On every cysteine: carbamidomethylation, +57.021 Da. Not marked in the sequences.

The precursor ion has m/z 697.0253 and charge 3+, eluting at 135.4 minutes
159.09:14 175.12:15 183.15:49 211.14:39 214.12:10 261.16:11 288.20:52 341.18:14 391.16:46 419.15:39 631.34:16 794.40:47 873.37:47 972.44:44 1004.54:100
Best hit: IYNHDTEVLPIYLDDLR
Assignment confidence: good
Other contenders: none in contention
Mods: none; Monoisotopic mass: 2088.0528 Da; Intensity explained: 75%; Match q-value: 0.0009; Residues the ladder does not order: I1-E7, P10-I11, L13-D15
Assignments: 175.12 y1; 183.15 LP-CO internal; 211.14 LP internal; 288.20 y2; 631.34 y5; 794.40 y6; 873.37 b7; 972.44 b8; 1004.54 y8

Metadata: The enzyme used for digestion was trypsin. Instrument | Q Exactive Plus.